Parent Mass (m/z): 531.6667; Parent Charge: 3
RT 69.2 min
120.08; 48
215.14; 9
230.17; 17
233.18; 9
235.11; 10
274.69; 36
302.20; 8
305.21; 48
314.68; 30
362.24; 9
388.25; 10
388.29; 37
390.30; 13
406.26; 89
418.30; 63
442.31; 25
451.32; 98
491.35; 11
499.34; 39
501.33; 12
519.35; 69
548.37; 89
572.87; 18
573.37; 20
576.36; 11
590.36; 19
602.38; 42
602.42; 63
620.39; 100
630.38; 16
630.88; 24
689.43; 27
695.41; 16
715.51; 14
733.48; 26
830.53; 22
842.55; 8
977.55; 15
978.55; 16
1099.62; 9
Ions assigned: y1 451.32, y2 548.37, y2++ 274.69, b1 418.30, b3 602.42, b5 830.53, a1 390.30, whole tag 305.21
Sequence: (tmtpro)-IIAIDTNPK(tmtpro)
How sure: 99%
Alternatives: none found
PTMs: a TMTpro tag on the N-terminus and a TMTpro tag on K9
Calculated monoisotopic mass: 1591.9794 Da
Matched intensity: 35%
Bond coverage: 5 of 8
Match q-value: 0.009
Observed mass: 1591.978 Da
Stretches of unproven order: I2-A3, I4-D5, T6-N7

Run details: Protease: trypsin. Measured on Orbitrap Fusion Lumos.